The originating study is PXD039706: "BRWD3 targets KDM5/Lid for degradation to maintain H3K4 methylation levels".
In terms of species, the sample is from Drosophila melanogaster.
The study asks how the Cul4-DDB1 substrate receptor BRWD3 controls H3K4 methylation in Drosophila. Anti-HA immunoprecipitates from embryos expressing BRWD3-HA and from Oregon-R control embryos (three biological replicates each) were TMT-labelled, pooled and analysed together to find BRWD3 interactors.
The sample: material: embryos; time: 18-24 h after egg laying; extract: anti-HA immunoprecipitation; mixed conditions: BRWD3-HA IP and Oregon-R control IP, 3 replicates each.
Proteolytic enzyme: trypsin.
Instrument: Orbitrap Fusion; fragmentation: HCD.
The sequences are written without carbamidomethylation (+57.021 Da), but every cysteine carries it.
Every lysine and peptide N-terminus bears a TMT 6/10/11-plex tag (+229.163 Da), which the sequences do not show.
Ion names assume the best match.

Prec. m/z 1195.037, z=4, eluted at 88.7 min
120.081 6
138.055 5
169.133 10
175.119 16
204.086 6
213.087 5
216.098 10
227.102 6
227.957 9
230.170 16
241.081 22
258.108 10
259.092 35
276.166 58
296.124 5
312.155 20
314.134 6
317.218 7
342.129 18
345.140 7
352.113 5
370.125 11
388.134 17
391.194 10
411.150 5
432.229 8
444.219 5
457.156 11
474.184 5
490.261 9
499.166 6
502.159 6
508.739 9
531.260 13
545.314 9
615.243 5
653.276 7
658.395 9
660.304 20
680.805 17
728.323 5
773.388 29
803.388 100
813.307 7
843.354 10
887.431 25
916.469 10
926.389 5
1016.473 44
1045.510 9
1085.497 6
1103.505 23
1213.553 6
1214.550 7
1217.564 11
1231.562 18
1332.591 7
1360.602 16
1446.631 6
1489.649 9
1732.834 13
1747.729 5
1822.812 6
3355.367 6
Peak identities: y1+ = 175.119 | y2+ = 276.166 | y3+ = 391.194 | y4+ = 490.261 | y7+ = 803.388 | y8+ = 916.469 | y9+ = 1045.510 | y11+ = 1217.564 | y12+ = 1332.591 | y13+ = 1446.631 | b3+ = 531.260 | b4+ = 660.304 | b5+ = 773.388 | b6+ = 887.431 | b7+ = 1016.473 | b8+ = 1103.505 | b9+ = 1231.562 | b10+ = 1360.602 | b11+ = 1489.649 | b13+ = 1747.729 | b8-H2O+ = 1085.497 | b9-H2O+ = 1213.553 | int DP = 213.087 | int SQ = 216.098 | int PE = 227.102 | int EE-H2O = 241.081 | int QE = 258.108 | int EE = 259.092 | int PSE-H2O = 296.124 | int PVD = 312.155 | int PSE = 314.134 | int DPE = 342.129 | int ESQ = 345.140 | int EEE-H2O = 370.125 | int EEE = 388.134 | int DPED = 457.156 | int ESQE = 474.184 | int PEDC = 502.159 | int PEDCI = 615.243 | int PVDPED = 653.276 | int PEDCIL = 728.323 | F immonium = 120.081 | intact tag = 230.170 | b9-H2O+ M+1 = 1214.550
Proposed peptides:
1. EGDELNESQEEEEVALPVDPEDCILDFNDGDEIPSEVDTR: 0.99
PTMs: only the fixed ones
Intensity explained: 82%
Source protein: Zinc finger protein on ecdysone puffs (Pep, P41073)
Position in protein: 429-468
Taxon: Drosophila melanogaster
Neutral mass: 4776.119 Da